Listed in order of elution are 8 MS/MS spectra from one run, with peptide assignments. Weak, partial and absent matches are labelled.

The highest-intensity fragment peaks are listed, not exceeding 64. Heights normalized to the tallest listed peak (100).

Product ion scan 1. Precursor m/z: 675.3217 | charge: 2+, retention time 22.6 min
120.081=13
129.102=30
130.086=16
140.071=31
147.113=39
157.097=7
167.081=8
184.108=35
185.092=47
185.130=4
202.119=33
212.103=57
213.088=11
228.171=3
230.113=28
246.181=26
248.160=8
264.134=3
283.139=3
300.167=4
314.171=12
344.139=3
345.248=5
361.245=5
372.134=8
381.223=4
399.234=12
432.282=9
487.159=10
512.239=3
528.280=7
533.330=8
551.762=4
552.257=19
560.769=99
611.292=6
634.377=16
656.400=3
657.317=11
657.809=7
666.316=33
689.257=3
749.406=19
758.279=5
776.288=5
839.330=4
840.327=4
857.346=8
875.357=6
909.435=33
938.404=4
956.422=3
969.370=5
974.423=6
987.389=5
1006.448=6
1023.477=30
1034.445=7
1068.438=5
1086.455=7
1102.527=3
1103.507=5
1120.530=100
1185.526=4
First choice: QTPNC(cam)DTTSVVK
Reliability: leaning, 75%
Peaks accounted for: 1120.530: y10 | 560.769: y10^2 | 212.103: b2-18 | 147.113: y1 | 202.119: a2 | 909.435: y8 | 666.316: prec-18^2 | 129.102: y1-18 | 1023.477: y9 | 230.113: b2 | 246.181: y2 | 552.257: y10-17^2 | 749.406: y7 | 634.377: y6 | 130.086: y1-17 | 213.088: b2-17 | 487.159: int PNC(cam)D | 432.282: y4 | 533.330: y5 | 372.134: int PNC(cam) | 1086.455: b10-18 | 611.292: y11^2 | 1006.448: y9-17 | 987.389: b9-18 | 1103.507: y10-17 | 345.248: y3 | 1185.526: b11-18 | 551.762: y10-18^2 | 228.171: y2-18 | 689.257: int PNC(cam)DTT | 1102.527: y10-18 | 512.239: y9^2

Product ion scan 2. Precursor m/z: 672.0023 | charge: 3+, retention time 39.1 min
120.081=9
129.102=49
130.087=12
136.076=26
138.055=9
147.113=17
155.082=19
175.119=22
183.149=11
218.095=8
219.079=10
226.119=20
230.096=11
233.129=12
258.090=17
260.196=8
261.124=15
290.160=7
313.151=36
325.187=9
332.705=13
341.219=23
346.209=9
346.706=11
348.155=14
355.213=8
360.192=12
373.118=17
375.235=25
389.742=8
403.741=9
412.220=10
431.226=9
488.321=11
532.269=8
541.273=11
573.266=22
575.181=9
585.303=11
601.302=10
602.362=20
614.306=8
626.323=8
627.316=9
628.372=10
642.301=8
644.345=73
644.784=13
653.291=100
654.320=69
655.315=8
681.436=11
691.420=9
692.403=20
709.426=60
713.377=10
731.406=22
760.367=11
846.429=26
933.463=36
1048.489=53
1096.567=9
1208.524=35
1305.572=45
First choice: (+26)-KKDTPLPC(cam)DSDENISIR
Reliability: doubtful, 30%
Peaks accounted for: 653.291: y11^2 | 709.426: b6 | 1048.489: y9 | 1305.572: y11 | 933.463: y8 | 1208.524: y10 | 846.429: y7 | 375.235: y3 | 175.119: y1 | 731.406: y6 | 602.362: y5 | 692.403: b6-17 | 258.090: int PC(cam) | 373.118: int PC(cam)D | 644.784: y11-17^2 | 230.096: int PC(cam)-28 | 488.321: y4 | 346.706: b6-17^2 | 541.273: b9^2 | 575.181: int PC(cam)DSD | 691.420: b6-18 | 346.209: b6-18^2 | 403.741: b7^2 | 355.213: b6^2 | 532.269: b9-18^2 | 642.301: b11^2 | 290.160: b5-17^2

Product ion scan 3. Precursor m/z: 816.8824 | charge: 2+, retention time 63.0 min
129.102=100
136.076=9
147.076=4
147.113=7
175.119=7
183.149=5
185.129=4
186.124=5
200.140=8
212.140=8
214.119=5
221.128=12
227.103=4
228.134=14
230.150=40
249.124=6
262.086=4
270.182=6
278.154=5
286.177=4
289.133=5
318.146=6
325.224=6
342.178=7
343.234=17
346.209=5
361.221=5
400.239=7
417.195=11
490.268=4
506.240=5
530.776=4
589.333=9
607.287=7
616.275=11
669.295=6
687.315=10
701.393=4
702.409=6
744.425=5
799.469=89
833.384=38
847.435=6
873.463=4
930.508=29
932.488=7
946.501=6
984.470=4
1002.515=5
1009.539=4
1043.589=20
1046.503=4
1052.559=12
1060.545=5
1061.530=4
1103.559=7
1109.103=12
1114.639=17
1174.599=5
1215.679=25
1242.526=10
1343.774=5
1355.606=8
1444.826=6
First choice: C(pyrocam)LRPC(cam)TVNEELMK
Reliability: doubtful, 25%
Peaks accounted for: 129.102: y1-18 | 1242.526: b10 | 1355.606: b11 | 147.113: y1 | 669.295: b11-18^2 | 278.154: y2

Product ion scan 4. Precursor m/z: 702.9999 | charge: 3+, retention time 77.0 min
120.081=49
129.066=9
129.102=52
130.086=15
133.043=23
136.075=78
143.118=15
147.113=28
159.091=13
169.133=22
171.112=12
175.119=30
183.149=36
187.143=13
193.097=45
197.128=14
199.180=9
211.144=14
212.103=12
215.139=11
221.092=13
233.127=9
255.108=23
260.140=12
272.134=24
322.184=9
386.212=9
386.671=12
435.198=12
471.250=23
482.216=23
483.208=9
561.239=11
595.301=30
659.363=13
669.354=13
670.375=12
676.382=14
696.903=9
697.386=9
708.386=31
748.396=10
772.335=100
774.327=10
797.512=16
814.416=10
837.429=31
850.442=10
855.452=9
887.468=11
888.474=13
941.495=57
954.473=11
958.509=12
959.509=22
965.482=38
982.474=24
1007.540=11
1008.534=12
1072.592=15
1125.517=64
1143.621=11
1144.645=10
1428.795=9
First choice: DRW(ox)SPNPLC(cam)QEIIC(cam)FR
Reliability: leaning, 75%
Peaks accounted for: 772.335: b6 | 1125.517: y8 | 120.081: imm. F | 965.482: y7 | 837.429: y6 | 708.386: y5 | 595.301: y4 | 175.119: y1 | 982.474: b8 | 272.134: b2 | 133.043: imm. C(cam) | 482.216: y3 | 255.108: b2-17 | 159.091: imm. W | 435.198: b7^2 | 386.671: b6^2 | 561.239: b4 | 954.473: a8 | 322.184: y2

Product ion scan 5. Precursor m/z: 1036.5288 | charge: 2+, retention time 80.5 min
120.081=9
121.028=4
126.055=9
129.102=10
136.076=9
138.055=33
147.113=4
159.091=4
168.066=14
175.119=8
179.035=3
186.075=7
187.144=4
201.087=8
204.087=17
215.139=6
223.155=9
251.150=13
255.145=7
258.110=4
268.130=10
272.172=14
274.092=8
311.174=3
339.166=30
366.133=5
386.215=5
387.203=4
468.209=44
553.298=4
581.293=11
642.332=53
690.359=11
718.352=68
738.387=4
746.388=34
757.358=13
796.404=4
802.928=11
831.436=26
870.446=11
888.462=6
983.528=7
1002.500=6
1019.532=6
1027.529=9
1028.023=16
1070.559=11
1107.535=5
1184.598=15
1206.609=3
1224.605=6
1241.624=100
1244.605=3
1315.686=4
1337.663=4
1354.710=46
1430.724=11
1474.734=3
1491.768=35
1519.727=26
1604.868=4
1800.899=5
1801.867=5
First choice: LN(-nh3)GAEIHIGNSLLDGGAANPR
Reliability: leaning, 70%
Peaks accounted for: 1241.624: y13 | 718.352: b7 | 642.332: y7 | 1354.710: y14 | 468.209: b5 | 1491.768: y15 | 746.388: y15^2 | 339.166: b4 | 831.436: b8 | 1028.023: prec-17^2 | 1184.598: y12 | 272.172: y2 | 251.150: int IH | 757.358: y8 | 802.928: y16^2 | 870.446: y9 | 1430.724: b14 | 581.293: b6 | 690.359: a7 | 1070.559: y11 | 268.130: b3 | 1027.529: prec-18^2 | 223.155: int IH-28 | 201.087: int AE | 175.119: y1 | 255.145: y2-17 | 983.528: y10 | 888.462: b9 | 1002.500: b10 | 1224.605: y13-17 | 386.215: y3 | 1800.899: b19 | 553.298: a6 | 258.110: int GAE | 1474.734: y15-17 | 311.174: a4

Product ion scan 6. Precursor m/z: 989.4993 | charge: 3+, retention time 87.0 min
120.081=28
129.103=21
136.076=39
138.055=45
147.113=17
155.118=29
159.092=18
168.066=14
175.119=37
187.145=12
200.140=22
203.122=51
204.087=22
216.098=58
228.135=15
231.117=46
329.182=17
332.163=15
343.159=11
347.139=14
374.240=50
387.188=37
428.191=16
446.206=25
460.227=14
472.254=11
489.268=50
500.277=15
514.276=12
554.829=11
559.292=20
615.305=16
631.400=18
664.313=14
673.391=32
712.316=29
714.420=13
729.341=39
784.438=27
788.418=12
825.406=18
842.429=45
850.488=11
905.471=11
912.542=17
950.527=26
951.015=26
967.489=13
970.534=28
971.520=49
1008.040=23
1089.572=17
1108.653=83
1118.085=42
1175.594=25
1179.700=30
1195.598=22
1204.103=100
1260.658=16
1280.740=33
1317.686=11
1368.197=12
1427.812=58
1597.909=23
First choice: VMTNIGDGYDSNTGIFTAPVKGLYYIR with an M+1 precursor
Reliability: confident, 99%
Mods: none; Monoisotopic mass: 2964.4691 Da; Explained intensity: 58%; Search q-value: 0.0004
Peaks accounted for: 1204.103: y22^2 | 1108.653: y9 | 216.098: int TN | 1427.812: y12 | 203.122: a2 | 231.117: b2 | 1118.085: y20^2 | 136.076: imm. Y | 175.119: y1 | 1280.740: y11 | 1179.700: y10 | 120.081: imm. F | 784.438: y6 | 950.527: y17^2 | 446.206: b4 | 1175.594: y21^2 | 1008.040: y18^2 | 1597.909: y14 | 200.140: int NI-28 | 1195.598: y22-17^2 | 559.292: b5 | 912.542: y7 | 1089.572: y19^2 | 329.182: int TNI | 1260.658: y23^2 | 428.191: b4-18 | 228.135: int NI | 332.163: b3 | 347.139: int MTN | 460.227: int MTNI | 714.420: y12^2 | 1368.197: y25^2 | 1317.686: y24^2 | 554.829: y9^2

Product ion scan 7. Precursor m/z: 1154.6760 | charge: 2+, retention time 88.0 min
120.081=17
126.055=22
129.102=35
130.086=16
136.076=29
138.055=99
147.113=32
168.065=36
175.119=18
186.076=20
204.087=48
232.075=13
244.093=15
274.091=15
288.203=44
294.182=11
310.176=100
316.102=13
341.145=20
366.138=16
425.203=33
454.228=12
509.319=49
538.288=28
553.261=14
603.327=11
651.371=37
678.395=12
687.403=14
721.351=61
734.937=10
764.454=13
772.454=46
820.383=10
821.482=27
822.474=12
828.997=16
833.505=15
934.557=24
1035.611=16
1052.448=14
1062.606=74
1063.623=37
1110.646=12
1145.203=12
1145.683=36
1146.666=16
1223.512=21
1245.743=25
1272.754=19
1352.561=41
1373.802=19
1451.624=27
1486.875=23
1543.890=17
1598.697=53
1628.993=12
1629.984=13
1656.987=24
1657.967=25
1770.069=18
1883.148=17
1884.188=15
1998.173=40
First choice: RPAAIPVQTQPLTLGILLDYK with an M+1 precursor
Reliability: confident, 99%
Mods: none; Monoisotopic mass: 2306.3362 Da; Explained intensity: 51%; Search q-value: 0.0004
Peaks accounted for: 310.176: y2 | 1062.606: b10 | 509.319: b5 | 772.454: b15^2 | 1998.173: b19 | 651.371: y5 | 129.102: y1-18 | 425.203: y3 | 147.113: y1 | 136.076: imm. Y | 538.288: y4 | 821.482: y7 | 1245.743: y11 | 1656.987: b16 | 934.557: b9 | 1486.875: b14 | 1373.802: b13 | 1272.754: b12 | 1770.069: b17 | 1543.890: b15 | 1883.148: b18 | 828.997: b16^2 | 1035.611: y9 | 130.086: y1-17 | 833.505: b8 | 687.403: b13^2 | 764.454: y6 | 1629.984: a16 M+1 | 678.395: b13-18^2 | 1628.993: a16 | 734.937: b14-18^2

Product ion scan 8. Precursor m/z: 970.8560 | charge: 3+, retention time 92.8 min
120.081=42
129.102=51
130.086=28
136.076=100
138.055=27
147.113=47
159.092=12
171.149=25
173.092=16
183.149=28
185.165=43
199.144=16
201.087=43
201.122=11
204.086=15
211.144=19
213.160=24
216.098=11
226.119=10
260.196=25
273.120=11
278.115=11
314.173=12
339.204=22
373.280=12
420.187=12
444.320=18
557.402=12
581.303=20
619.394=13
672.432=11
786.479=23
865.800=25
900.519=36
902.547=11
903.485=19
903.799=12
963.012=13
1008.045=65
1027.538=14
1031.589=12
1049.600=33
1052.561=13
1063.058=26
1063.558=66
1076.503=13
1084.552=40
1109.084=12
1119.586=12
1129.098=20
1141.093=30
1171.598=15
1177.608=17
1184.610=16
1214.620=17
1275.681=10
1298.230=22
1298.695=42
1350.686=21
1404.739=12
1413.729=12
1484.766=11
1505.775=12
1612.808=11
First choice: AELPLQNQPLLDQTQVEFIREAVEK with an M+2 precursor
Reliability: tentative, 60%
Peaks accounted for: 1063.558: y18-17^2 | 1008.045: y17^2 | 129.102: y1-18 | 147.113: y1 | 201.087: b2 | 120.081: imm. F | 130.086: y1-17 | 1063.058: y18-18^2 | 865.800: y22^3 | 339.204: int PLQ | 581.303: int PLQNQ | 1129.098: y19^2 | 173.092: a2 | 1184.610: y20-17^2 | 314.173: b3

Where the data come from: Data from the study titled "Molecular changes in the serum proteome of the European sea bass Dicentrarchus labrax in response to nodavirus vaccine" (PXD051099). The biological material was derived from Dicentrarchus labrax. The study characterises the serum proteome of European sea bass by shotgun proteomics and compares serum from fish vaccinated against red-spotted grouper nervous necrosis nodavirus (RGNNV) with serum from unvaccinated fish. Recorded for this sample: material: blood serum. The enzyme used for digestion was trypsin. Run on Orbitrap Exploris 480.